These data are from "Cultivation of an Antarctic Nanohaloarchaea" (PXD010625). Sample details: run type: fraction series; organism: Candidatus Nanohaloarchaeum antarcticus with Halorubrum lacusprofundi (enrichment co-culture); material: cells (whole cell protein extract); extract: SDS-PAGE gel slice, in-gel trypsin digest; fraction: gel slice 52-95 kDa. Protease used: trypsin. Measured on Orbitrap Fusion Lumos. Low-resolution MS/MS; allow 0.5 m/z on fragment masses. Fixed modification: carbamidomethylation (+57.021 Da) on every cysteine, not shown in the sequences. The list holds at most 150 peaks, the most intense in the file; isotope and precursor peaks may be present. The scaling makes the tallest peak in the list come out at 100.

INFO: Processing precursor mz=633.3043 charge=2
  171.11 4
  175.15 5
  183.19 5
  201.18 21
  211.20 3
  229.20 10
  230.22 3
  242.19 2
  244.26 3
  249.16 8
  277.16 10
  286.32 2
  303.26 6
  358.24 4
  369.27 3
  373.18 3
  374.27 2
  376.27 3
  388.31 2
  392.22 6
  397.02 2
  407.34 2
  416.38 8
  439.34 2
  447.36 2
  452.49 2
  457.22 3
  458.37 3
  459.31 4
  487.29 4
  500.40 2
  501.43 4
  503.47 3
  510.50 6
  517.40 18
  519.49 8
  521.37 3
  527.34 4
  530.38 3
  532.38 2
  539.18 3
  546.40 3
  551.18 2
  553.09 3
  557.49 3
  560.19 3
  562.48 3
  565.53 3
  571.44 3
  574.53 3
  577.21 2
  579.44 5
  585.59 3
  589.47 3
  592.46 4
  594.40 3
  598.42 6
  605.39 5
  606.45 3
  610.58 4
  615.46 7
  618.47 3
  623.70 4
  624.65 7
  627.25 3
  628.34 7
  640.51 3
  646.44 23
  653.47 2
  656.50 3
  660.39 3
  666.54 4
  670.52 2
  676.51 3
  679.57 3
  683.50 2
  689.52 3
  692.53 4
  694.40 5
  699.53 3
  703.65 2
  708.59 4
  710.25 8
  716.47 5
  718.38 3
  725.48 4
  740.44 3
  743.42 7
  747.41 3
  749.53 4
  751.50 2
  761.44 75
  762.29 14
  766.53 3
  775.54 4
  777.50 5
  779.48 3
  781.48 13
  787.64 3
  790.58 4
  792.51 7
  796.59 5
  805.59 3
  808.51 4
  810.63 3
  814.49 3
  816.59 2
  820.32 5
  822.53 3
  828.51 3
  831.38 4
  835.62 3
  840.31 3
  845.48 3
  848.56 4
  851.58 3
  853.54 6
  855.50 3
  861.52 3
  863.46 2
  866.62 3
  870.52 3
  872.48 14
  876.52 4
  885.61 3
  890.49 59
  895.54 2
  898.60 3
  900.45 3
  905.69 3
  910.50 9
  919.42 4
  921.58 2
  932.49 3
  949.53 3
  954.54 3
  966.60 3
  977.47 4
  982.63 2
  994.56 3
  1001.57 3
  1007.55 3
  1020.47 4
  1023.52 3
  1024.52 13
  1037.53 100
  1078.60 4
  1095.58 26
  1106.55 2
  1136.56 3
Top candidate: EVFEDETLQR, probability 99%
Modifications: none
Theoretical neutral mass: 1264.5935 Da
Precursor mass error: +0.4 ppm
Precursor neutral mass: 1264.594 Da
Peaks accounted for: 175.15 is y1, 201.18 is a2, 211.20 is b2-H2O, 229.20 is b2, 303.26 is y2, 358.24 is b3-H2O, 376.27 is b3, 416.38 is y3, 487.29 is b4-H2O, 500.40 is y4-NH3, 517.40 is y4, 519.49 is y8^2, 646.44 is y5, 743.42 is y6-H2O, 761.44 is y6, 762.29 is y6+i, 872.48 is y7-H2O, 890.49 is y7, 1037.53 is y8